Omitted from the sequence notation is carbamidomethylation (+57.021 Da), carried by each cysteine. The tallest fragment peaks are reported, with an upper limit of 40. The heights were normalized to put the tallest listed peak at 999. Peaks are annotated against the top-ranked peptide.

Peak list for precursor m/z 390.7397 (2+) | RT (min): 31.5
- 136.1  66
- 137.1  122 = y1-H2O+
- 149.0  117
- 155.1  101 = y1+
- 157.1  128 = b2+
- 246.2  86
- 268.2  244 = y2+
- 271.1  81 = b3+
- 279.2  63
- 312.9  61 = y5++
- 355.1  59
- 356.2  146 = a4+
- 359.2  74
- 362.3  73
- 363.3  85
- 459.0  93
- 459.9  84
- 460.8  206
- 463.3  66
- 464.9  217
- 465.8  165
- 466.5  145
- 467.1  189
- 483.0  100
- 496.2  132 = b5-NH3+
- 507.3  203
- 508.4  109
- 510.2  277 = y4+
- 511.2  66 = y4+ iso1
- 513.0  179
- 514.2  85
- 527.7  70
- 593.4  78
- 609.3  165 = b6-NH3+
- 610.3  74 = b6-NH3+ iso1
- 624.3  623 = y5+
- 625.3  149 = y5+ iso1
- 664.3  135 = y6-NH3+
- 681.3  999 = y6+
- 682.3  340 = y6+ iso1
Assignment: VGNIEIK[Label:13C(6)15N(2)]
Estimated confidence: 0.99
Chemical formula: C28[13C]6H61N7[15N]2O11
Bonds covered: 5 of 6
From protein: Actin-related protein 2 (ACTR2, P61160)
Taxon: Homo sapiens

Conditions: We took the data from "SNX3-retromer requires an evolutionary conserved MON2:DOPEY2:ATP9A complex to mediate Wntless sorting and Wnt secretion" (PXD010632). The sample was prepared from Homo sapiens. SILAC-labelled (light/medium/heavy) RPE-1 cells lysed in NP40 buffer; GFP nanotrap immunoisolation; pooled beads eluted in LDS buffer; SDS-PAGE separation; LC-MS/MS on LTQ Orbitrap Velos. Sample conditions: strain: RPE-1; material: cell lysate; extract: GFP nanotrap immunoprecipitation; silac channels: GFP (light), GFP-SNX3 (medium), GFP-SNX12 (heavy). Enzyme used for proteolysis: trypsin. MS instrument: LTQ Orbitrap Velos | fragmentation: CID. The fragment scans are low resolution (about ±0.5 m/z).